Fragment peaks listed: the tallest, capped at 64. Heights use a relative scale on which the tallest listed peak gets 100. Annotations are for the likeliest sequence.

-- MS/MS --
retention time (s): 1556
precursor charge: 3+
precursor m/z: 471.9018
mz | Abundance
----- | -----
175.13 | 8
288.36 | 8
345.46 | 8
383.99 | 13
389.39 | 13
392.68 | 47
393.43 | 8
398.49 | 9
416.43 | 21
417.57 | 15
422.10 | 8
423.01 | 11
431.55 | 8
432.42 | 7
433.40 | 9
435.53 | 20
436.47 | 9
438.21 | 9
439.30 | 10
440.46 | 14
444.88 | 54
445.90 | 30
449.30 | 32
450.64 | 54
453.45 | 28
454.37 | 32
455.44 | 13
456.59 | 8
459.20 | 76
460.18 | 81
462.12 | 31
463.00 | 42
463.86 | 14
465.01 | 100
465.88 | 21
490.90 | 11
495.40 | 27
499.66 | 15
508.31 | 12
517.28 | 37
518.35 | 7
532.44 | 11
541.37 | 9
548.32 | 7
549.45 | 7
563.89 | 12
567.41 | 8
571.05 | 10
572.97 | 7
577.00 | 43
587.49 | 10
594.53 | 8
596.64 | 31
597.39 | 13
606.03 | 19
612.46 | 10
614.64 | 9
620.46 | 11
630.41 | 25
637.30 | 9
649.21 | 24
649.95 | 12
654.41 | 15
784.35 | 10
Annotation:
mz,ion
175.13,y1 +R
288.36,y2 +I
416.43,y3 +Q
517.28,y4 +T
630.41,y5 +L
389.39,y6 2+ +M[Oxidation]
508.31,b4
637.30,b5 +E
784.35,b6 +M[Oxidation]
392.68,b6 2+
449.30,b7 2+ +L
499.66,b8 2+ +T
563.89,b9 2+ +Q
620.46,b10 2+ +I
572.97,y9-H2O 2+
518.35,y4 iso1
ID: [Carbamidomethyl]-GHQQEM[Oxidation]LTQIR (leaning)
Measured neutral mass: 1412.684 Da

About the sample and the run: The sample derives from Magallana gigas. Experimental condition: material: gill mitochondria; extract: phosphoprotein-enriched mitochondrial proteins. The enzyme used for digestion was trypsin. The method of fragmentation was CID. Fragment tolerance: 0.5 m/z.